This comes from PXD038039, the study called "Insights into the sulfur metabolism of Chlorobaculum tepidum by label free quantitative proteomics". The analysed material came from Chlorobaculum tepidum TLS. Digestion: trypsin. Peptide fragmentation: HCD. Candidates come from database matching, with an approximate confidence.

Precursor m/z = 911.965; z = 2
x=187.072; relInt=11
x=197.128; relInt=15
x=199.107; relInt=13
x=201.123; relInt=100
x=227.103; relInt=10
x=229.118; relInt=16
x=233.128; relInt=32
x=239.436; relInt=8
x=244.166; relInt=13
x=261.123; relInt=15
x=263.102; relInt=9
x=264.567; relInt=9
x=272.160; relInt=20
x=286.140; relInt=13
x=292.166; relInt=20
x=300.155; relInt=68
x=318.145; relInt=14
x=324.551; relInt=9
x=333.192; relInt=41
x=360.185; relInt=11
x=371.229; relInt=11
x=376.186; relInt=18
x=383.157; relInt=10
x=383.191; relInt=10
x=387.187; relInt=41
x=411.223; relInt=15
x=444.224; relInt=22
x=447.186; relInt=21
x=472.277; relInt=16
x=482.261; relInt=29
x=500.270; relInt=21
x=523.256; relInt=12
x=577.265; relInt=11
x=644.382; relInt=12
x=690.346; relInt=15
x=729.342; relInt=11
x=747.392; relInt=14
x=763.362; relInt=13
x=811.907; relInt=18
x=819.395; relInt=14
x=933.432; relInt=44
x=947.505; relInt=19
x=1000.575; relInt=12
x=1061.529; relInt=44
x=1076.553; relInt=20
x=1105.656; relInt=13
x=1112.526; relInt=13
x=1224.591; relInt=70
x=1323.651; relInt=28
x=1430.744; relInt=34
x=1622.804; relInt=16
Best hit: TVADLVYKNELDEWK (near certain)
Chemical formula: C83H127N19O27
Calculated monoisotopic mass: 1821.9149 Da
Explained intensity: 63%
Source protein: Hydrogenase/sulfur reductase, gamma subunit (hydG-2, Q8KD07)
Organism: Chlorobaculum tepidum
Order not shown by the fragments: T1-V2, D12-E13, W14-K15
Marked peaks: 201.12 (b2), 1224.59 (y9), 300.16 (internal-ADL), 1061.53 (y8), 933.43 (y7), 333.19 (y2), 387.19 (b4), 482.26 (b5-18), 1323.65 (y10), 444.22 (y3-18), 500.27 (b5), 272.16 (b3), 292.17 (internal-YK), 811.91 (y13^2), 472.28 (a5), 229.12 (internal-DL), 1622.80 (y13), 690.35 (y5), 819.40 (y6), 286.14 (internal-VAD), 244.17 (a3), 577.27 (y4), 187.07 (internal-AD)